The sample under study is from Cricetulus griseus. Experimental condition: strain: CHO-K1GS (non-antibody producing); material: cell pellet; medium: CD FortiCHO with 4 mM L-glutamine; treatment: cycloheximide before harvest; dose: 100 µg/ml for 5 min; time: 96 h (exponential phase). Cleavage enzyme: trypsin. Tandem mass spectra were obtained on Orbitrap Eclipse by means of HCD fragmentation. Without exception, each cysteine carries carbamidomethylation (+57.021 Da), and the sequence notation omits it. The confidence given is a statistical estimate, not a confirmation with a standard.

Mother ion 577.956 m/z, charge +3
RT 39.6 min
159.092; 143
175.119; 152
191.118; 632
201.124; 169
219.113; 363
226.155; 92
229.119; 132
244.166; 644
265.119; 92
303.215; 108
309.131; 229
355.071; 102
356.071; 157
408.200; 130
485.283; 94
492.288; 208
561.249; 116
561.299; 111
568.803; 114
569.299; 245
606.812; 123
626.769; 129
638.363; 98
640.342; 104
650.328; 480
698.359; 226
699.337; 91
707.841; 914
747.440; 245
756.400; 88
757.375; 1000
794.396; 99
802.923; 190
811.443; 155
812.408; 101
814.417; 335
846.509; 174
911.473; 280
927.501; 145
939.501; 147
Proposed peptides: {"AFVDSCLQLHEEKR": "99%"}
Monoisotopic mass: 1730.8410 Da
Matched intensity: 48%
Bonds covered: 10 of 13
Residues whose order the peaks leave open: A1-F2, C6-L7
Fragment assignments: 175.119 y1, 191.118 a2, 219.113 b2, 303.215 y2, 561.299 y4, 606.812 y9^2+, 650.328 y10^2+, 698.359 y5, 707.841 y11^2+, 757.375 y12^2+, 811.443 y6, 939.501 y7